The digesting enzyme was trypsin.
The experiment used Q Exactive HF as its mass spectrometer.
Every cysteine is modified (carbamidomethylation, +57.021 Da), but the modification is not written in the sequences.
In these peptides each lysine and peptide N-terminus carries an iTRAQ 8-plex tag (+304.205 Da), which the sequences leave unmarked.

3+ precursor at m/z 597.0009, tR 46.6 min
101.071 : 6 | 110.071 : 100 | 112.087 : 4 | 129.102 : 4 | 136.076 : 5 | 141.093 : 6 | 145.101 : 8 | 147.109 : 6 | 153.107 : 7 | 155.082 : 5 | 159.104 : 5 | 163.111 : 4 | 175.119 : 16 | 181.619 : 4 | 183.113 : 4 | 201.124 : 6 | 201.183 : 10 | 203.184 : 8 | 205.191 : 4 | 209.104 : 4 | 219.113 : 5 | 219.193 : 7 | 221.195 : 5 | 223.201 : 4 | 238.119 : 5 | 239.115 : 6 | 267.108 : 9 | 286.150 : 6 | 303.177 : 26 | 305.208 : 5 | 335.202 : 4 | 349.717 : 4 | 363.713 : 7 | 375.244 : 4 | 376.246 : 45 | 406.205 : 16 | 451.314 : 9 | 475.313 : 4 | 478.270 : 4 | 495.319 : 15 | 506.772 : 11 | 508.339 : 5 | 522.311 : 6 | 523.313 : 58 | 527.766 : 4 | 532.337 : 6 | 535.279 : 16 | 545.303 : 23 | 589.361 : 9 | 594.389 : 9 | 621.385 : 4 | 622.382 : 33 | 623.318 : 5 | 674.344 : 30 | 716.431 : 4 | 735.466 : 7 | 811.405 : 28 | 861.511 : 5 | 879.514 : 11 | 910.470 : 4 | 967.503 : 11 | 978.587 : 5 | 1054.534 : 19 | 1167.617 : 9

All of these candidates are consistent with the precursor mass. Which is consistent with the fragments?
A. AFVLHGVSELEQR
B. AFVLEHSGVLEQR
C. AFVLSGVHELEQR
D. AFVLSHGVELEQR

C. The matched b and y ions number 11 for A, 10 for B, 17 for C and 12 for D.

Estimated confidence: secure
Peak annotations: {"y1+": 175.12, "y2+": 303.18, "y4+": 545.30, "y5+": 674.34, "y6+": 811.41, "y6++": 406.21, "y7+": 910.47, "y8+": 967.50, "y9+": 1054.53, "y9++": 527.77, "y10+": 1167.62, "b1+": 376.25, "b2+": 523.31, "b3+": 622.38, "b4+": 735.47, "b6+": 879.51, "b7+": 978.59, "y2-NH3+": 286.15, "b6-H2O+": 861.51, "a2+": 495.32, "a3+": 594.39, "int. LS-H2O": 183.11, "int. LS": 201.12, "int. HE-CO": 239.12, "int. HE": 267.11, "Q immonium": 101.07, "H immonium": 110.07, "R-NH3 immonium": 112.09}